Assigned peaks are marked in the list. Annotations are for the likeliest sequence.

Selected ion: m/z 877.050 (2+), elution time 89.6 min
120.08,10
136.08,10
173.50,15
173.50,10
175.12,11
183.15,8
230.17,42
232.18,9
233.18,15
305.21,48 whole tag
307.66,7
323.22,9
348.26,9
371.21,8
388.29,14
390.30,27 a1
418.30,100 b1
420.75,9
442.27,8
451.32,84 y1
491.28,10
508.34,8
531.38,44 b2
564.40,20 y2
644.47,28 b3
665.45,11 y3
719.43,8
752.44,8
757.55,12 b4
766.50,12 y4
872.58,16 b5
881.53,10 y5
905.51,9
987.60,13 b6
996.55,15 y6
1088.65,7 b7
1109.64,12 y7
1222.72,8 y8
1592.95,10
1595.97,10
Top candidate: (tmtpro)-IIILDDTTLK(tmtpro)
Probability: 99%
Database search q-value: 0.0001; Source protein: Rab7b, member RAS oncogene family (Rab7b, A0A8I5ZVT9); Order not shown by the fragments: none

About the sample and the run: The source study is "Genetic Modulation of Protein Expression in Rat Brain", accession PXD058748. Taxonomy: Rattus norvegicus. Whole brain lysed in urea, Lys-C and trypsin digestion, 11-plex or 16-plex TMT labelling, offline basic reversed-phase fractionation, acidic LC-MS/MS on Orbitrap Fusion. Proteins were proteolysed with trypsin. Measured on Orbitrap Fusion (HCD).